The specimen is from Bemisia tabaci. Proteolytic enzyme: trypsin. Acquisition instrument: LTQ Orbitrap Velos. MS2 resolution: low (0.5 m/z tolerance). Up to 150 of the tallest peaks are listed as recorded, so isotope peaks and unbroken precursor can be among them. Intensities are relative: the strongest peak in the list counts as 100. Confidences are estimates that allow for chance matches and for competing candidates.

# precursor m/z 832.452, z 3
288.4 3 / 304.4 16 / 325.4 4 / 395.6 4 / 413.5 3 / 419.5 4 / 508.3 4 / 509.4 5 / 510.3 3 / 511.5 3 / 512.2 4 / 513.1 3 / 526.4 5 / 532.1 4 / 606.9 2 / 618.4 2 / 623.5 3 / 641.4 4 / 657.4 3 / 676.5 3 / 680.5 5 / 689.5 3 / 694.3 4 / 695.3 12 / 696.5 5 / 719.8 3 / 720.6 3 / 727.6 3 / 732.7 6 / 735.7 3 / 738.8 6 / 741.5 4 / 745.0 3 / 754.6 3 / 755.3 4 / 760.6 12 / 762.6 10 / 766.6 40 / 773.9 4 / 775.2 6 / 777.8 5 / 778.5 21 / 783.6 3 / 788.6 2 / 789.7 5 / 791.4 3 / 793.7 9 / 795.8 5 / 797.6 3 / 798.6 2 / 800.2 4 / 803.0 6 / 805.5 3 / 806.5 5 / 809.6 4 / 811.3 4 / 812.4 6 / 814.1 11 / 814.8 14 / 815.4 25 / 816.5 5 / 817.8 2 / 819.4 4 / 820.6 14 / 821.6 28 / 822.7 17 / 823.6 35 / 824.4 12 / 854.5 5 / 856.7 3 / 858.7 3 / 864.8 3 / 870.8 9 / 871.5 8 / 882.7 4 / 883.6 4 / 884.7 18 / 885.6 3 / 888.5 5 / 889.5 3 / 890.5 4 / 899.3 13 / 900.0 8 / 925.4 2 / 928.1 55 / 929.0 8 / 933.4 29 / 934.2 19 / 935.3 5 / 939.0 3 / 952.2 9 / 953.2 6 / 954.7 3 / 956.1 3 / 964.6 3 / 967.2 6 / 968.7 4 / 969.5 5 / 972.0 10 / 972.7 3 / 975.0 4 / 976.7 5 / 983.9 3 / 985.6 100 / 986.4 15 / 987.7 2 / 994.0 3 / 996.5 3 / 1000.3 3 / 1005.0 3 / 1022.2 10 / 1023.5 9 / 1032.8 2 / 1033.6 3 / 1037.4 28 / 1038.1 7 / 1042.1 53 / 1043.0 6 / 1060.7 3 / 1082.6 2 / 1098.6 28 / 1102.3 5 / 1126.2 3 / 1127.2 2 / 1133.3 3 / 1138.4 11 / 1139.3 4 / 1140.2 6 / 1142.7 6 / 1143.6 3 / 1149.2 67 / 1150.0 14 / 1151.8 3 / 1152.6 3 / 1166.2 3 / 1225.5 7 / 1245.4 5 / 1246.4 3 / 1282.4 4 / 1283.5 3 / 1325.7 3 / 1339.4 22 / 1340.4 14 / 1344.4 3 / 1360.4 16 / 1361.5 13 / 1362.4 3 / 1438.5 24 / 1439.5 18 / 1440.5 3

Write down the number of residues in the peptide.
Its length is 24 residues.

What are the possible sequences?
{"VVTLLDGGVSTQLANHVDISTVEK": "99%"}

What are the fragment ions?
676.5 -> y6 | 791.4 -> y7 | 1325.7 -> y12 | 821.6 -> y15^2+ | 870.8 -> y16^2+ | 899.3 -> y17^2+ | 928.1 -> y18^2+ | 985.6 -> y19^2+ | 1042.1 -> y20^2+ | 695.3 -> y20^3+ | 1098.6 -> y21^2+ | 1149.2 -> y22^2+ | 766.6 -> y22^3+ | 526.4 -> b5 | 641.4 -> b6 | 755.3 -> b8 | 854.5 -> b9